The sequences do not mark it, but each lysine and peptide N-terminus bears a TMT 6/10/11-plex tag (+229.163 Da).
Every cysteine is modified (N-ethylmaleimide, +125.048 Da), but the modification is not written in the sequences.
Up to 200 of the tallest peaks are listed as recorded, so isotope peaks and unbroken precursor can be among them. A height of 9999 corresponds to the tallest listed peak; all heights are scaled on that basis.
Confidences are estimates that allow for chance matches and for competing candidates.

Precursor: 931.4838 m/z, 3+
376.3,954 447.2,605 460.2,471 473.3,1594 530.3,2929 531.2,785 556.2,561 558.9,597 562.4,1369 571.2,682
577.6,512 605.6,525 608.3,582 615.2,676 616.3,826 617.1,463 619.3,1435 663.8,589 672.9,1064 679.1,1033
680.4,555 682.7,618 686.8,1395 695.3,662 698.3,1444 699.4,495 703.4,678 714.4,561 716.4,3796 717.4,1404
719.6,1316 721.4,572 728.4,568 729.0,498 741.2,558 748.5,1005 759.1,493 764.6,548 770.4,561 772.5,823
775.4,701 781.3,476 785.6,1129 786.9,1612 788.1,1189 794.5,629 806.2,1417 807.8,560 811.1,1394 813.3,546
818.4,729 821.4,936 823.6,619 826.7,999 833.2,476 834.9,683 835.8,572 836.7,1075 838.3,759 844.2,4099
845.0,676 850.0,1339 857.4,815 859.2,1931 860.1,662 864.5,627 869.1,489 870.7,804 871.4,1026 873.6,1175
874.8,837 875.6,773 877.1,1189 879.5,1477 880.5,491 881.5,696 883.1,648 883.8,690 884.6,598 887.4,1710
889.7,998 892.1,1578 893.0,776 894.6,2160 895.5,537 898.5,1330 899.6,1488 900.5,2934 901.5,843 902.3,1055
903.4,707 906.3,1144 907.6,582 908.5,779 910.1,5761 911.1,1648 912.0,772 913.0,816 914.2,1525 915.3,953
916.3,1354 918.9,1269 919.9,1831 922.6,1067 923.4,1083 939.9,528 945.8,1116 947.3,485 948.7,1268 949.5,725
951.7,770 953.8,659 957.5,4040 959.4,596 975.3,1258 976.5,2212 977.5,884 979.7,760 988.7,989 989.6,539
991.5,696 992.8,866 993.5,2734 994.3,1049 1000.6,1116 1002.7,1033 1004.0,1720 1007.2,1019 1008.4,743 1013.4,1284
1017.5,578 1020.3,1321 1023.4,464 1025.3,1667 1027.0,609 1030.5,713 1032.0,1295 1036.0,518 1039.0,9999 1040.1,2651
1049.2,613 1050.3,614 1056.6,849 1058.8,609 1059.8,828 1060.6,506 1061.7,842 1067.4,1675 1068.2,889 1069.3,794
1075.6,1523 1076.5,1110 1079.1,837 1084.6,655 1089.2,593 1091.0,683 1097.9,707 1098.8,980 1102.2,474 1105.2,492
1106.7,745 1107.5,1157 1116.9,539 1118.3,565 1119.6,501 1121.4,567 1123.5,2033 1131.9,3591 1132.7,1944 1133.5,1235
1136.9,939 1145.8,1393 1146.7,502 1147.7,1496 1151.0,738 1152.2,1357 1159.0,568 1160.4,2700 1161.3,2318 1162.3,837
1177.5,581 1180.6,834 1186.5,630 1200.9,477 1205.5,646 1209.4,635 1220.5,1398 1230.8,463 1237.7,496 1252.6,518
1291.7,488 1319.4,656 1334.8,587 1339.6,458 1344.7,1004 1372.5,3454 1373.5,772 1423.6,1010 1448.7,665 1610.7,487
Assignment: THFFLNAGNLCNLNYGEGPK 99%
Modified residues: only the fixed ones; Precursor mass error: +4.9 ppm; Cleavages seen: 11 of 19; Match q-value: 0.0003; Measured neutral mass: 2791.430 Da
Fragment matches:
b15++: 1039.0
b12++: 844.2
b14++: 957.5
y5: 716.4
b17++: 1131.9
b13++: 900.5
y3: 530.3
y7: 993.5
y7-NH3: 976.5
b11++: 786.9
y2: 473.3
y6: 879.5
y5 M+1: 717.4
y9: 1220.5
b10++: 672.9
y7 M+1: 994.3
b10: 1344.7
y1: 376.3
y7-NH3 M+1: 977.5
b9++: 616.3
y3 M+1: 531.2
y8: 1106.7
b3: 615.2
y10: 1448.7
y6 M+1: 880.5

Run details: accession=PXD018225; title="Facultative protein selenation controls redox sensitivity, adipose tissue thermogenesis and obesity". Derived from Mus musculus. The protease here was trypsin. Acquired on LTQ Orbitrap Velos with CID. Low-resolution MS/MS; allow 0.5 m/z on fragment masses.